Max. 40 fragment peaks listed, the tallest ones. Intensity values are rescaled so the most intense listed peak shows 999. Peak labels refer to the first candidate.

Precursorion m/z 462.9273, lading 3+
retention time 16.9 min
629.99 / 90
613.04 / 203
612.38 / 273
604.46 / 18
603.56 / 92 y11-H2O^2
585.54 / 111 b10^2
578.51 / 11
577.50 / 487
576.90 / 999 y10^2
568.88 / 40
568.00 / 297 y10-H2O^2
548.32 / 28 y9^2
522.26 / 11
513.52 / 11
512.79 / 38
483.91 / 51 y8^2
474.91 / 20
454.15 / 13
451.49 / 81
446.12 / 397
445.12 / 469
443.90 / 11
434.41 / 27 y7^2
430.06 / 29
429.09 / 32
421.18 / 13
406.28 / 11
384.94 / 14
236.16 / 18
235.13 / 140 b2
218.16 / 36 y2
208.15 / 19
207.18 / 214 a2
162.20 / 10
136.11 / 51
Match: YAGEVVHRKEAK
Probability correct: 99%
Other contenders: none
Chemical formula: C61H99N19O18; Calculated mass: 1385.7415 Da; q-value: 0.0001; Observed mass: 1385.760 Da

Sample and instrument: Sample details: organism: Azotobacter chroococcum; strain: NCIMB 8003; material: cells. Protease: trypsin. Fragment spectra were generated by CID and measured on Orbitrap Fusion. Low-resolution MS/MS; allow 0.5 m/z on fragment masses.